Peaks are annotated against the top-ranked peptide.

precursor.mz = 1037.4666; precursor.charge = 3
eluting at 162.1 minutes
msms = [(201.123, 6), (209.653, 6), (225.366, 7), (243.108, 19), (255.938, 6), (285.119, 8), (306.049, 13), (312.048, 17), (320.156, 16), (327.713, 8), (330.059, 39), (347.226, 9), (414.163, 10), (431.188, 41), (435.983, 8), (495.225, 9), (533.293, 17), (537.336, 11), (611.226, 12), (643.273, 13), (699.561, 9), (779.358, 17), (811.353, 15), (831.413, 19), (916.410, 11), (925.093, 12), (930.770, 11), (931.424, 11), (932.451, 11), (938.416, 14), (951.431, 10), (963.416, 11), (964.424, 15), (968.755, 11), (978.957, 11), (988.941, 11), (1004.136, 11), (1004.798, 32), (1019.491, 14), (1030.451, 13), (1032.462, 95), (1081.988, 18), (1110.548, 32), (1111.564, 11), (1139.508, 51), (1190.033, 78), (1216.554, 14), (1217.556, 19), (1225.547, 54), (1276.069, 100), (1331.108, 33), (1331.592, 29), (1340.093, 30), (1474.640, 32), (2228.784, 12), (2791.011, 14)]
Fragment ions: 347.226: y3, 533.293: y5, 779.358: y7, 916.410: y8, 1030.451: y9, 1216.554: y11, 1474.640: y13, 938.416: y17++, 988.941: y18++, 1032.462: y19++, 1081.988: y20++, 1139.508: y21++, 1190.033: y22++, 1225.547: y23++, 1276.069: y24++, 1340.093: y25++, 431.188: b4, 1331.108: y25-H2O++, 1331.592: y25-NH3++, 285.119: b3-H2O, 414.163: b4-NH3, 643.273: b6-NH3, 201.123: int. SL, 243.108: int. NQ, 1217.556: y11 13C
Best hit: STNQQTATDVSTSSNIEESVNHMDGESLK selected as M+1 - high, 85%
Modified residues: none
Elemental formula: C123H201N37O55S
Theoretical neutral mass: 3108.3789 Da
From protein: MORC family CW-type zinc finger protein 3 (MORC3, Q14149)
Position in protein: 863-891
Precursor neutral mass: 3109.378 Da (M+1 peak)

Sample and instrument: The origin of the sample is Homo sapiens. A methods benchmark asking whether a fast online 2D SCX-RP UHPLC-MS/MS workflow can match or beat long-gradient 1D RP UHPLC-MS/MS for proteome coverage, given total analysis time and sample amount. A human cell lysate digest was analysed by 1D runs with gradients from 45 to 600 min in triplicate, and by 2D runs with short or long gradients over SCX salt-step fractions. Sample details: material: cell lysate tryptic digest; method: 1D RP UHPLC-MS/MS, 480 min gradient. Peptides were generated by digestion with trypsin. Spectra were acquired by HCD fragmentation.